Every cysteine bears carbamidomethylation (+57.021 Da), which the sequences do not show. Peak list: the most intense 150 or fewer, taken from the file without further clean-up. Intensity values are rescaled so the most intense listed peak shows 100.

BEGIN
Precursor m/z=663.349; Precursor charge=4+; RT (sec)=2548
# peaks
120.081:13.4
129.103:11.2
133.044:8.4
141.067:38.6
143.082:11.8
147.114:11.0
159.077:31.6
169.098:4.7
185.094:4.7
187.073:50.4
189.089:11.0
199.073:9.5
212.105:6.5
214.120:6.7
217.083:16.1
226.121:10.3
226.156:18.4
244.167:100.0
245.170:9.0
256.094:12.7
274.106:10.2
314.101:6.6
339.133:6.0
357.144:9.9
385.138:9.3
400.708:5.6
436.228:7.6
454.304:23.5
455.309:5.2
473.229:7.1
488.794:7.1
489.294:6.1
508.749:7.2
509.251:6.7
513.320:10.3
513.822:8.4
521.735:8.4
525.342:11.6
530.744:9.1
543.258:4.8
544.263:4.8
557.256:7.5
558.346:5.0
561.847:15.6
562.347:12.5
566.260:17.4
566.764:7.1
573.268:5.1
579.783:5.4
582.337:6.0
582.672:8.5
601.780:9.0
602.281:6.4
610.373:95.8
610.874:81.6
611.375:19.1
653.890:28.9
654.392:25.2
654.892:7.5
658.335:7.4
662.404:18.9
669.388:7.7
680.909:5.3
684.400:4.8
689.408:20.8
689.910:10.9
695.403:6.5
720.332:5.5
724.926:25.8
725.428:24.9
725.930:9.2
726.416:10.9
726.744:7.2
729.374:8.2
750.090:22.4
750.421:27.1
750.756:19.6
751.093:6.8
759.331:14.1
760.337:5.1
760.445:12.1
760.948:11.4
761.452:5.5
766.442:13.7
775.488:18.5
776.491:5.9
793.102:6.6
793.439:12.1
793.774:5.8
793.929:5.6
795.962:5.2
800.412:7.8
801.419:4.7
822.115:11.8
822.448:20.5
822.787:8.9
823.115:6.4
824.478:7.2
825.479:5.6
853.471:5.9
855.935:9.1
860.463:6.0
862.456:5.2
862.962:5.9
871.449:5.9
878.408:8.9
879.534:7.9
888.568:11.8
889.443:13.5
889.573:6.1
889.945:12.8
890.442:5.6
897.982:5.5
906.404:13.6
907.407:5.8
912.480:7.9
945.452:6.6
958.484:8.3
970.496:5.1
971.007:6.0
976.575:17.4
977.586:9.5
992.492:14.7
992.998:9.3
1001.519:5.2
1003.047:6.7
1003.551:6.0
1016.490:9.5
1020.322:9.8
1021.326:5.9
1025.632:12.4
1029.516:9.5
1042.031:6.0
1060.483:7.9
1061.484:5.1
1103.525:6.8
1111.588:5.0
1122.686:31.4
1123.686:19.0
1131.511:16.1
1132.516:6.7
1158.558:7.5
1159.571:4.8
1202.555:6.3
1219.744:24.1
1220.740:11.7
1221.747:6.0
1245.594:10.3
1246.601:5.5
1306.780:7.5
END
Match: ADSEAERFPGAAAASPPHLLHAPLPK
Confidence: 99%
Could also be: none
Molecular formula: C119H184N34O35 | Explained intensity: 74% | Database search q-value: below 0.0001 | Protein: Paired amphipathic helix protein Sin3b (LOC113504319, A0A7E5WQC9) | Protein positions: 457-482 | Protein's organism: Trichoplusia ni | Order not fixed by the main ion series: E6-R7, L20-H21, P23-L24
What each peak is: 147.11 is y1+, 244.17 is y2+, 454.30 is y4+, 525.34 is y5+, 775.49 is y7+, 888.57 is y8+, 1025.63 is y9+, 513.32 is y9++, 1122.69 is y10+, 561.85 is y10++, 1219.74 is y11+, 610.37 is y11++, 1306.78 is y12+, 653.89 is y12++, 689.41 is y13++, 724.93 is y14++, 760.45 is y15++, 795.96 is y16++, 824.48 is y17++, 582.34 is y18+++, 726.42 is y21+++, 750.09 is y22+++, 793.10 is y23+++, 822.12 is y24+++, 860.46 is y25+++, 187.07 is b2+, 274.11 is b3+, 759.33 is b7+, 906.40 is b8+, 1060.48 is b10+, 530.74 is b10++, 1131.51 is b11+, 566.26 is b11++, 1202.56 is b12+, 601.78 is b12++, 129.10 is y1-H2O+, 226.16 is y2-H2O+, 256.09 is b3-H2O+, 385.14 is b4-H2O+, 521.74 is b10-H2O++, 557.26 is b11-H2O++, 159.08 is a2+, 878.41 is a8+, 1103.53 is a11+, 143.08 is int. AA, 169.10 is int. AP, 185.09 is int. SP, 189.09 is int. SE-CO, 199.07 is int. SE-H2O, 214.12 is int. AAA, 217.08 is int. SE, 226.12 is int. PGA, 558.35 is int. PPHLL, 669.39 is int. PHLLHA, 695.40 is int. PPHLLH, 120.08 is immonium F, 245.17 is y2+ M+1, 455.31 is y4+ M+1, 513.82 is y9++ M+1, 562.35 is y10++ M+1, 566.76 is b11++ M+1, 582.67 is y18+++ M+1, 602.28 is b12++ M+1, 610.87 is y11++ M+1, 611.38 is y11++ M+2, 654.39 is y12++ M+1, 654.89 is y12++ M+2, 689.91 is y13++ M+1, 725.43 is y14++ M+1, 725.93 is y14++ M+2, 726.74 is y21+++ M+1, 750.42 is y22+++ M+1, 750.76 is y22+++ M+2, 751.09 is y22+++ M+3, 760.34 is b7+ M+1, 760.95 is y15++ M+1, 761.45 is y15++ M+2, 776.49 is y7+ M+1, 793.44 is y23+++ M+1, 793.77 is y23+++ M+2, 822.45 is y24+++ M+1, 822.79 is y24+++ M+2, 823.12 is y24+++ M+3, 889.57 is y8+ M+1, 907.41 is b8+ M+1, 1061.48 is b10+ M+1, 1123.69 is y10+ M+1, 1132.52 is b11+ M+1, 1220.74 is y11+ M+1, 1221.75 is y11+ M+2

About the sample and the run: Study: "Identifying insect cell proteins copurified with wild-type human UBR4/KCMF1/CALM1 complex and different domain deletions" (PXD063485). Sample species: Trichoplusia ni. Experimental condition: strain: High Five cells; material: purified recombinant human UBR4/KCMF1/CALM1 complex with copurified insect proteins; extract: HisTrap affinity and size-exclusion purification. Digestion: trypsin. MS/MS on Orbitrap Exploris 480, fragmentation by HCD.